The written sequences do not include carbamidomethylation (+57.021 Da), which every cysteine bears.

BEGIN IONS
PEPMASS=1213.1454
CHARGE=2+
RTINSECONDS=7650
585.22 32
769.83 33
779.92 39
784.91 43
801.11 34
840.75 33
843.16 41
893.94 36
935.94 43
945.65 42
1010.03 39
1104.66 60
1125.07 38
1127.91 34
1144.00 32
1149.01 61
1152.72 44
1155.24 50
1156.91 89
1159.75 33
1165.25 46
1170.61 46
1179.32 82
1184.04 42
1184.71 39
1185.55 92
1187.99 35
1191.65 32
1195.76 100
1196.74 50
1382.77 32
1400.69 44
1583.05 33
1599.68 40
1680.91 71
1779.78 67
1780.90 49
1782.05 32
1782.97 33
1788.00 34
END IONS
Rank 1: AALEAAIADAEQRGELAVKDANAK - 60%
Matched peaks:
1599.68  y15
1680.91  b17
1779.78  b18
1104.66  b22(2+)
1780.90  b18 M+1

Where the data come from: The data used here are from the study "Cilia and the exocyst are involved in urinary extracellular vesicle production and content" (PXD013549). Derived from Canis lupus familiaris. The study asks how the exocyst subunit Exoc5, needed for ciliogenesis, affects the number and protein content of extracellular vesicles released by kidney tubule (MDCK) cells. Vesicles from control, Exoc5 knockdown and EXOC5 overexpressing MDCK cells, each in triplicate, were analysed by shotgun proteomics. Conditions of this sample: strain: MDCK; material: extracellular vesicles from conditioned medium; medium: MEM with 5% exosome-depleted FBS; extract: ultracentrifugation pellet, tryptic digest. enzyme=trypsin. The data come from LTQ Orbitrap Elite. Expect fragment mass errors of up to 0.5 m/z.